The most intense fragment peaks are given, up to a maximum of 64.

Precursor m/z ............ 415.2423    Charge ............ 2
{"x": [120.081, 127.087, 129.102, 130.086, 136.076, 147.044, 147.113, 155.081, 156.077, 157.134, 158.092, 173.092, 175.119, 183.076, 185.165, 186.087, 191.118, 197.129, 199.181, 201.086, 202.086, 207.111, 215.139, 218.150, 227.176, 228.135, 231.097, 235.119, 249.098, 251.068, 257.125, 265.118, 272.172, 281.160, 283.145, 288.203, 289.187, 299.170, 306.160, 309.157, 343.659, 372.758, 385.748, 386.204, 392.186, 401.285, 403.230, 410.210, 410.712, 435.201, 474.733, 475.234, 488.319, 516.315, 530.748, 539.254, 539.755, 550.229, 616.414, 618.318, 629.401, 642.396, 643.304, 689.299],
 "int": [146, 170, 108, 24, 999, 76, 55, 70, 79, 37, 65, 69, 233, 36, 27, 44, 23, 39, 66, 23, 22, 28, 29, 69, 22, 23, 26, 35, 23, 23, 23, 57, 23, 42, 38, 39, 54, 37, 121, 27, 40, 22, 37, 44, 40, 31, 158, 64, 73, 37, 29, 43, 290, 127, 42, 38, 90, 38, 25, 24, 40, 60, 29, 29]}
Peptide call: EALINAAK (0.99)
Mods: none | Theoretical neutral mass: 828.4705 Da | Mass error: -0.6 ppm | Intensity explained: 18% | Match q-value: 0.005 | Protein match: T-complex protein 1 subunit alpha (PTSG_11083, F2US33) | Position in protein: 149-156 | Species: Salpingoeca rosetta | Order not fixed by the main ion series: E1-A2
Matched peaks:
m/z 147.113: y(1)
m/z 218.150: y(2)
m/z 289.187: y(3)
m/z 403.230: y(4)
m/z 516.315: y(5)
m/z 629.401: y(6)
m/z 201.086: b(2)
m/z 129.102: y(1)-H2O
m/z 130.086: y(1)-NH3
m/z 386.204: y(4)-NH3
m/z 183.076: b(2)-H2O
m/z 173.092: a(2)

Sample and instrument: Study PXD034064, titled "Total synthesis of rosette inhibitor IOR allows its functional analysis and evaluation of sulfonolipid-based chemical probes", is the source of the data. The study examines the function and protein binding partners of the bacterial sulfonolipid IOR-1A, an inhibitor of rosette formation in the choanoflagellate Salpingoeca rosetta. Synthetic photoaffinity IOR probes were applied to live cells or lysates of S. rosetta and of the bacteria Algoriphagus machipongonensis and Echinicola pacifica. After UV crosslinking, probe-bound proteins were enriched and identified by chemical proteomics. Protein digestion was performed with trypsin.